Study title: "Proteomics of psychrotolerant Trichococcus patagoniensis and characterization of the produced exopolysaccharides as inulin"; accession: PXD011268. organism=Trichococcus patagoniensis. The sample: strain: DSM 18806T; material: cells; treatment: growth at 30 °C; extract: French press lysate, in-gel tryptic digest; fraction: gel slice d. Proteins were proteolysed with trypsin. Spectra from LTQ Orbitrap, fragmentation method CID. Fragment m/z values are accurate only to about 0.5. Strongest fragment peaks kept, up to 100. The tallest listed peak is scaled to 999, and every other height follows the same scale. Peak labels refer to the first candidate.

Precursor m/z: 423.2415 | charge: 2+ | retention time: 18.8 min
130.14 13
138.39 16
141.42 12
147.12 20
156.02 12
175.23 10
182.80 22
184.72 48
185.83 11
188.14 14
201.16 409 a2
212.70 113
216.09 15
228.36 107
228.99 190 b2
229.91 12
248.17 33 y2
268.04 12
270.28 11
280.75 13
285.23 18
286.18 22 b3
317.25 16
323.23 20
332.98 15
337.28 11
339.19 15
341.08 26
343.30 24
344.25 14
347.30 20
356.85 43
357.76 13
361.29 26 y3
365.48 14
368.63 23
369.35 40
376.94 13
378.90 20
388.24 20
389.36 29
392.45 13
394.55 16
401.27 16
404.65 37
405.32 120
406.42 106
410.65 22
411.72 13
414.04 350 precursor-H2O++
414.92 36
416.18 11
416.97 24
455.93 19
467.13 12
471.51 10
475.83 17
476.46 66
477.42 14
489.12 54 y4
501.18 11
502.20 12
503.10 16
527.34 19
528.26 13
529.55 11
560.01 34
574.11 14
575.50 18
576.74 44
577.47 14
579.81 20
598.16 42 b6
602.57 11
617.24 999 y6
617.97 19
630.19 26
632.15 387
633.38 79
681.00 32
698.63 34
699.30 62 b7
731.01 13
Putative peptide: DLGAQLTK (secure, 99%)
PTMs: none; Theoretical neutral mass: 844.4654 Da; Matched intensity: 49%; Cleavages seen: 6 of 7; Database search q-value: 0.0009; Source protein: Hypoxanthine phosphoribosyltransferase (C8U37_10339, A0A2T5IP94); Residues: 22-29; Order not fixed by the main ion series: D1-L2